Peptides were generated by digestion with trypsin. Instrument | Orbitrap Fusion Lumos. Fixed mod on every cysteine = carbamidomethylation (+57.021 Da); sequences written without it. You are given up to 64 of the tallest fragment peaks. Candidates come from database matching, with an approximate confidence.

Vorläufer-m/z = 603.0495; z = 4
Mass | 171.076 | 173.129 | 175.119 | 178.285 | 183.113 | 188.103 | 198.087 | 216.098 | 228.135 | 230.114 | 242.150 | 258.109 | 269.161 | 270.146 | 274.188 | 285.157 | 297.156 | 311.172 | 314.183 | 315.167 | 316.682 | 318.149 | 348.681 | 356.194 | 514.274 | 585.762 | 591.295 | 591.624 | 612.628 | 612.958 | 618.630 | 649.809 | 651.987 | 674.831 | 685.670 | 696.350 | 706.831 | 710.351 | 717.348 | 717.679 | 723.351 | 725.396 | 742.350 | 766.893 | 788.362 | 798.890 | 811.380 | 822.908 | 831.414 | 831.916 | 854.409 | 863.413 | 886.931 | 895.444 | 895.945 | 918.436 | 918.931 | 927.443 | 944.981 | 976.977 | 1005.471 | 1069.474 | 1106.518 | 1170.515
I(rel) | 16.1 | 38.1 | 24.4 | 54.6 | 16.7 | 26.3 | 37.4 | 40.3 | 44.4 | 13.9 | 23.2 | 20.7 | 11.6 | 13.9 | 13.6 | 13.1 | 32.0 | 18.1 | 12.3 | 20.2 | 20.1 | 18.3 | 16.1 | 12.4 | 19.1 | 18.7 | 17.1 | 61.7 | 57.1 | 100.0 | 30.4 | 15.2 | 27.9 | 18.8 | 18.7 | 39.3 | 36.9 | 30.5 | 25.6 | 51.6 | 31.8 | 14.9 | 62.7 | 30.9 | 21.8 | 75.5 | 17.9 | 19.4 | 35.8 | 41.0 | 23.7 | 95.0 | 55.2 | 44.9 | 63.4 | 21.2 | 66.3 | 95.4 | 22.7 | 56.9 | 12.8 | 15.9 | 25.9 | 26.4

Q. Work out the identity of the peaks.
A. 175.12 [y1], 274.19 [y2], 696.35 [y5], 348.68 [y5^2], 811.38 [y6], 1069.47 [y8], 1170.52 [y9], 585.76 [y9^2], 649.81 [y10^2], 706.83 [y11^2], 742.35 [y12^2], 798.89 [y13^2], 863.41 [y14^2], 927.44 [y15^2], 618.63 [y15^3], 976.98 [y16^2], 723.35 [y18^3], 242.15 [b3], 356.19 [b4], 316.68 [y5-64^2], 1005.47 [y8-64], 1106.52 [y9-64], 674.83 [y11-64^2], 710.35 [y12-64^2], 766.89 [y13-64^2], 831.41 [y14-64^2], 854.41 [y14-18^2], 895.44 [y15-64^2], 918.44 [y15-18^2], 918.93 [y15-17^2], 944.98 [y16-64^2], 285.16 [GIN internal], 297.16 [NTV-18 internal], 314.18 [ANK internal], 315.17 [NTV internal], 831.92 [y14-64^2 isotope], 895.95 [y15-64^2 isotope]

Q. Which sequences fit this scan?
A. AGINTVQELANKTEEDM[Oxidation]M[Oxidation]KVR
P(correct): 99%

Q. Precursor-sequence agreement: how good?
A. Theoretical m/z 603.0492; mass error +0.6 ppm.